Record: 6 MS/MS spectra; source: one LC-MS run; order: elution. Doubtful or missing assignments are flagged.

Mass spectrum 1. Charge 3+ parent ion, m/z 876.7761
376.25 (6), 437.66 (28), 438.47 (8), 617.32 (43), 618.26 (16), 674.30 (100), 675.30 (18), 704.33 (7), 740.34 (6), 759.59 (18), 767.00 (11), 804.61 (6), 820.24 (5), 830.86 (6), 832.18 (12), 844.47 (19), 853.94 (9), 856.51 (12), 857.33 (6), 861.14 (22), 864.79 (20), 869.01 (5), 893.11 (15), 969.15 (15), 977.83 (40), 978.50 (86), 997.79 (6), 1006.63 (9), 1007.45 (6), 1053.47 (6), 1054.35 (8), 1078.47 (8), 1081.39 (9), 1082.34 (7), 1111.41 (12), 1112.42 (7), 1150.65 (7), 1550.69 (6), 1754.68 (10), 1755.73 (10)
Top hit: (+229.16)-GSDGQP(+15.99)GPP(+15.99)GPP(+15.99)GTAGFP(+15.99)GSP(+15.99)GAK(+229.16)
Posterior probability: 35%
Annotated peaks:
y1 376.25
y4 617.32
y5 704.33
y7^2 437.66
y9 1078.47
y14^2 759.59
y17^2 893.11
y19^2 977.83
b5 674.30
b9 1054.35
b10 1111.41
b14^2 740.34
b15 1550.69
b16^2 804.61
b17 1754.68
b20^2 1006.63
y7-18 856.51
y19-18^2 969.15
b15-18^2 767.00
b17-18^2 869.01
y16^2 or b7 844.47
y4 M+1 618.26
b5 M+1 675.30
b10 M+1 1112.42
b17 M+1 1755.73

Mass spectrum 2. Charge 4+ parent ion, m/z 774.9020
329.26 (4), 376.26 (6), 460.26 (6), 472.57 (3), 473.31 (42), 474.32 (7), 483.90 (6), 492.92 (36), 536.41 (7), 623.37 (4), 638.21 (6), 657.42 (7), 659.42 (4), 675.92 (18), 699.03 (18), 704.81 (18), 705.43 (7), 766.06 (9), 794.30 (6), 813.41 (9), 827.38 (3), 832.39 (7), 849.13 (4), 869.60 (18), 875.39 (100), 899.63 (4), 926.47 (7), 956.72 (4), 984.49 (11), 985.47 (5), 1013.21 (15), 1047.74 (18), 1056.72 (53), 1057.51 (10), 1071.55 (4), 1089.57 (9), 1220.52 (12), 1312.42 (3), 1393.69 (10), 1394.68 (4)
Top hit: (+229.16)-FNGGGHINHSIFWTNLSPNGGGEPK(+229.16) with an M+1 precursor
Posterior probability: 80%
Annotated peaks:
y1 376.26
y2 473.31
y4 659.42
y8 984.49
y8^2 492.92
y9 1071.55
y9^2 536.41
b13^2 849.13
b14^2 899.63
b15^2 956.72
b15^3 638.21
b16^2 1013.21
b16^3 675.92
b17^2 1056.72
b17^3 704.81
b20^3 794.30
b21^3 813.41
b23^2 1312.42
b23^3 875.39
b17-18^2 1047.74
y8 M+1 985.47

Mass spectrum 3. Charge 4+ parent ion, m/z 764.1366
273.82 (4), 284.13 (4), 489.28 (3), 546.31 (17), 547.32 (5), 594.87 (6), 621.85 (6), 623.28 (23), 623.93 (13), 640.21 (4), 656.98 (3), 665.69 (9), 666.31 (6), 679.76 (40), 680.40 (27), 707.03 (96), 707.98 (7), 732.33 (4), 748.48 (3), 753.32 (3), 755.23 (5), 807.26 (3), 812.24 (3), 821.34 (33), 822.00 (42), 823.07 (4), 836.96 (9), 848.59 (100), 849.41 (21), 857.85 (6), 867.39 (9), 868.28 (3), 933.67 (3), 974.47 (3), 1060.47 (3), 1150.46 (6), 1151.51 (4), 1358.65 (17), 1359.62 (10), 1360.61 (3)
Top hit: (+229.16)-MGATGPMGQQGIP(+15.99)GIP(+15.99)GPP(+15.99)GPM(+15.99)GQP(+15.99)GK(+229.16)
Posterior probability: 20%
Competing matches: (+229.16)-MGATGPMGQQGIP(+15.99)GIP(+15.99)GP(+15.99)P(+15.99)GPMGQP(+15.99)GK(+229.16) [10%]; (+229.16)-MGATGPMGQQGIP(+15.99)GIP(+15.99)GPP(+15.99)GP(+15.99)MGQP(+15.99)GK(+229.16) [10%]
The peaks do not settle the modification site.
Annotated peaks (first sequence):
y3 546.31
y3^2 273.82
y10^2 621.85
y12^2 707.03
y15^2 848.59
y17^2 933.67
b3 489.28
b9 1060.47
b11^2 623.28
b12 1358.65
b12^2 679.76
b15^2 821.34
y3 M+1 547.32
b12 M+1 1359.62

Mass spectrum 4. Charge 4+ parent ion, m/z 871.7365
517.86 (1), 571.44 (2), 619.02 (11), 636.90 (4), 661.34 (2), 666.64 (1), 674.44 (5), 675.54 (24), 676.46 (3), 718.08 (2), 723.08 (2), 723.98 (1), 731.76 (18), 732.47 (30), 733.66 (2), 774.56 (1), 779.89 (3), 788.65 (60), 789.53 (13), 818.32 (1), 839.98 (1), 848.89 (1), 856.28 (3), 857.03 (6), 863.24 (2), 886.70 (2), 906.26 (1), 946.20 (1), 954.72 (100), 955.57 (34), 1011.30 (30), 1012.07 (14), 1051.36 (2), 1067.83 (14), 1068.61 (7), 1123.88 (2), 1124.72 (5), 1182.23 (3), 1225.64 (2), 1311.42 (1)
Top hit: (+229.16)-HIAQLAGNSDLILPVPAFNVIN(+0.98)GGSHAGNK(+229.16)
Posterior probability: 55%
Competing matches: (+229.16)-HIAQLAGNSDLILPVPAFNVINGGSHAGN(+0.98)K(+229.16) [15%]; (+229.16)-HIAQLAGNSDLILPVPAFN(+0.98)VINGGSHAGNK(+229.16) [15%]
The peaks do not settle the modification site.
Annotated peaks (first sequence):
y15^2 857.03
y17^2 954.72
y18^2 1011.30
y19^2 1067.83
y20^2 1124.72
y21^2 1182.23
b10^2 619.02
b11^2 675.54
b12^2 731.76
b13^2 or y21^3 788.65

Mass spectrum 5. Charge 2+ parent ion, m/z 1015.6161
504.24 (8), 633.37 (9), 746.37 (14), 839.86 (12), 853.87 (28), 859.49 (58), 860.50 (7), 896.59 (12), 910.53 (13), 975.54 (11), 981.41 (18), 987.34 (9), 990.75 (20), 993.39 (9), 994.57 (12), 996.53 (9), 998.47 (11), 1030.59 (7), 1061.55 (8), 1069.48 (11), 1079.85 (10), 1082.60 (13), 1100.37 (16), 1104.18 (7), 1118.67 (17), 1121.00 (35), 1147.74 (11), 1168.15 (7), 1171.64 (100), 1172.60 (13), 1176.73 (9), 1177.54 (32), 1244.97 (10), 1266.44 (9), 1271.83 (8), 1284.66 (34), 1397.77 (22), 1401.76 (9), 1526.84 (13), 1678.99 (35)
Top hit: THLPLALLPQTLLDQK(+229.16)
Posterior probability: 90%
Annotated peaks:
y2 504.24
y8 1171.64
y9 1284.66
y10 1397.77
y13 1678.99
y13^2 839.86
y14^2 896.59
b6 633.37
b7 746.37
b8 859.49
b14 1526.84
b8 M+1 860.50
y8 M+1 1172.60

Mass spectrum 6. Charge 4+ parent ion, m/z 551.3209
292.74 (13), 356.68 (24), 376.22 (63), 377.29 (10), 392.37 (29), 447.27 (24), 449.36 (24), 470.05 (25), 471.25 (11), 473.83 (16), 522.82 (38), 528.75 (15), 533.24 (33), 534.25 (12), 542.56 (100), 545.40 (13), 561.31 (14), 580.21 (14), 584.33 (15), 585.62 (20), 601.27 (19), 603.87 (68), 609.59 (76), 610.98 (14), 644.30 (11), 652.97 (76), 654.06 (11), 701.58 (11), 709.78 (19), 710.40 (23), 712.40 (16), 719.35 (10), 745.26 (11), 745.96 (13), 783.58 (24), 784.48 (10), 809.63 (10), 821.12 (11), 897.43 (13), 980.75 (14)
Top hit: (+229.16)-QLLQANPILESFGNAK(+229.16) with an M+1 precursor
Posterior probability: 75%
Competing matches: (+229.16)-QLLQANPILESFGN(+0.98)AK(+229.16) [5%]
Annotated peaks (first sequence):
y1 376.22
y2 447.27
y3 561.31
y10^2 652.97
y12^2 745.26
y13^2 809.63
b3 584.33
b4 712.40
b6 897.43
b9^2 610.98
b11^2 719.35
b13^2 821.12
y4-17 601.27
b8-18^2 545.40
y11^2 or b11-18^2 709.78
b12-18^2 or b5 783.58
y1 M+1 377.29

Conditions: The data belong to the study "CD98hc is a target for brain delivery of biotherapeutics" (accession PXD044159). Sample: Homo sapiens. Brain capillaries lysed in DDM buffer, sonicated, reduced/alkylated, TCA-precipitated, LysC/trypsin digested, TMT 10-plex labelled, pooled, high-pH reversed-phase fractionated into 8 fractions; LC-MS2/MS3 on Orbitrap Fusion. The sample was digested using trypsin. These are CID spectra acquired on Orbitrap Fusion. Fragment masses are of low resolution, good to about 0.5 m/z.